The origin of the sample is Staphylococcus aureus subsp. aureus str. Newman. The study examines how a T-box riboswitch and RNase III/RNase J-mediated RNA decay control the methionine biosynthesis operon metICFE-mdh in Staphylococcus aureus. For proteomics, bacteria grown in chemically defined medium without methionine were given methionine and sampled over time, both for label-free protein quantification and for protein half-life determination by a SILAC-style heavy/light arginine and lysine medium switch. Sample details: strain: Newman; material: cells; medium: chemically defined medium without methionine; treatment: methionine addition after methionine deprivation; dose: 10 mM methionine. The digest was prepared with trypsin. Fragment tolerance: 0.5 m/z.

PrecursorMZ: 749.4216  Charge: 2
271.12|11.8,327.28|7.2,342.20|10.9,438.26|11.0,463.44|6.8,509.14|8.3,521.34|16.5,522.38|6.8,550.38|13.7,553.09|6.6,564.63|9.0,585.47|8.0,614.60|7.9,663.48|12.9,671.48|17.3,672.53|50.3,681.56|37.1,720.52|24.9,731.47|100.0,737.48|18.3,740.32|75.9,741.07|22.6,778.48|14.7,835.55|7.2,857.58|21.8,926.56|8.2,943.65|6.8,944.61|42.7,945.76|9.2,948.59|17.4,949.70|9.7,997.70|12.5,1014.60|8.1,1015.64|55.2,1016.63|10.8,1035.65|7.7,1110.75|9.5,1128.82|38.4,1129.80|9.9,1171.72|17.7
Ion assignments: 327.28 is y3+, 463.44 is y4+, 550.38 is y5+, 663.48 is y6+, 720.52 is y7+, 857.58 is y8+, 944.61 is y9+, 1015.64 is y10+, 1128.82 is y11+, 614.60 is y12++, 671.48 is y13++, 271.12 is b3+, 778.48 is b8+, 835.55 is b9+, 948.59 is b10+, 1035.65 is b11+, 1171.72 is b12+, 672.53 is b14++, 926.56 is y9-H2O+, 997.70 is y10-H2O+, 1110.75 is y11-H2O+, 342.20 is a4+, 740.32 is prec-H2O++, 945.76 is y9+ isotope, 949.70 is b10+ isotope, 1016.63 is y10+ isotope, 1129.80 is y11+ isotope
Candidate: VGNVLASHGLSK(+8)GDK(+8)
Certainty: 99%
Alternative assignments: none found
Modified residues: a heavy SILAC label on K12 and a heavy SILAC label on K15
Molecular formula: C51[13C]12H108N16[15N]4O21
Theoretical neutral mass: 1496.8282 Da
Mass error: +0.3 ppm
Cleavages seen: 12 of 14
Organism: Staphylococcus aureus
Measured neutral mass: 1496.829 Da